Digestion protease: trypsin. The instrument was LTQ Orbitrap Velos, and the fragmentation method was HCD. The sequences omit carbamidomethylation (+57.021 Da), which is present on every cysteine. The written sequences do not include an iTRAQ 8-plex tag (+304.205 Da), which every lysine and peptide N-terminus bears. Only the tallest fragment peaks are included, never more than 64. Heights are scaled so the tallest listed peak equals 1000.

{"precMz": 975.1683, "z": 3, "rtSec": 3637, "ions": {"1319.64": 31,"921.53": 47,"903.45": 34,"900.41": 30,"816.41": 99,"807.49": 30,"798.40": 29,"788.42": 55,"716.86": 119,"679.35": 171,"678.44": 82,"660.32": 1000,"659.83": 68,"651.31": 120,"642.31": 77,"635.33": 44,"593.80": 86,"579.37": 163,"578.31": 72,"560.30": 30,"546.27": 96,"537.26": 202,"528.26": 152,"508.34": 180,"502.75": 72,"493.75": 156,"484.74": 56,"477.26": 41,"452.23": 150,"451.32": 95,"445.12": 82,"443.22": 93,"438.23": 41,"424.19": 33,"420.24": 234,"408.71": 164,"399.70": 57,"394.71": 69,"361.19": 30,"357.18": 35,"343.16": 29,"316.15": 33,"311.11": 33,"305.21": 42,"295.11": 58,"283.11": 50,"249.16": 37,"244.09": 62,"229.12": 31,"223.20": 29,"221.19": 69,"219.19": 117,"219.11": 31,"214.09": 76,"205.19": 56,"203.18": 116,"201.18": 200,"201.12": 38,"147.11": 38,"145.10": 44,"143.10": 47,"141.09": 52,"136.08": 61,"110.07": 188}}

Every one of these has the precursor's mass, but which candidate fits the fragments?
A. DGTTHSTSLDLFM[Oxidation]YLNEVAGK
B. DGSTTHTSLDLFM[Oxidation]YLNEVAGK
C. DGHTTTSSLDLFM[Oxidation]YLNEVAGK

Pick A, DGTTHSTSLDLFM[Oxidation]YLNEVAGK.

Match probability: 0.99
Fragment assignments: {"y1": 451.32, "y2": 508.34, "y3": 579.37, "y4": 678.44, "y5": 807.49, "y6": 921.53, "b1": 420.24, "b2": 477.26, "b3": 578.31, "b4": 679.35, "b5": 816.41, "b5^2": 408.71, "b6": 903.45, "b6^2": 452.23, "b7^2": 502.75, "b8^2": 546.27, "b10": 1319.64, "b10^2": 660.32, "b11^2": 716.86, "b3-H2O": 560.30, "b5-H2O": 798.40, "b5-H2O^2": 399.70, "b6-H2O^2": 443.22, "b7-H2O^2": 493.75, "b8-H2O^2": 537.26, "b9-H2O^2": 593.80, "b10-H2O^2": 651.31, "a5": 788.42, "int(SL)": 201.12, "int(LD)": 229.12, "int(NE)": 244.09, "int(M[Oxidation]Y-CO)": 283.11, "int(FM[Oxidation])": 295.11, "int(M[Oxidation]Y)": 311.11, "int(SLD)": 316.15, "int(NEV)": 343.16, "int(LNE)": 357.18, "int(M[Oxidation]YL)": 424.19, "Imm-H": 110.07, "Imm-Y": 136.08, "tag ion": 305.21}